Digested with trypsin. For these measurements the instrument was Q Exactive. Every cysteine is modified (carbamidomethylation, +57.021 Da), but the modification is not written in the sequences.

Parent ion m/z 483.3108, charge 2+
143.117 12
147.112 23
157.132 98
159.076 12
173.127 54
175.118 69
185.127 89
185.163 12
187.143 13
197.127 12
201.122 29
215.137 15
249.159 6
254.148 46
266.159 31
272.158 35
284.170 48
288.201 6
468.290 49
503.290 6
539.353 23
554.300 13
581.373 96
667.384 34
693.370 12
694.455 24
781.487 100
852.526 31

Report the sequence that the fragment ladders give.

At charge 2+, a precursor m/z of 483.3108 gives a neutral mass of 964.607 Da.

Take water plus a proton (19.018) as the start and read the y series from the C-terminus:
y1 147.112: +128.094 = K
y2 284.170: +137.058 = H
y4 468.290: +184.120 = a gap consistent with A + L/I
y5 581.373: +113.083 = L/I
y6 694.455: +113.082 = L/I
y7 781.487: +87.032 = S
y8 852.526: +71.039 = A
Intact peptide (MH+) less the final y ion: 113.09 = L/I

b ions in order from the N-terminus, measured from a proton (1.007):
b2 185.127: +184.120 = a gap consistent with A + L/I
b3 272.158: +87.031 = S

Reading, N- to C-terminus: LASLL[gap 184.120]HK (unresolved stretches are given as masses). L is written for L/I.

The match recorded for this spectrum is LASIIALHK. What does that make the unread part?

AL weighs 184.121, for the gap of 184.120.
Calculated mass 964.607 Da; observed 964.607 Da.

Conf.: very strong
Marked peaks: 147.112 y(1); 157.132 a(2); 159.076 internal AS; 173.127 internal SI-CO; 185.127 b(2); 201.122 internal SI; 254.148 b(3)-H2O; 266.159 y(2)-H2O; 272.158 b(3); 284.170 y(2); 468.290 y(4); 581.373 y(5); 694.455 y(6); 781.487 y(7); 852.526 y(8)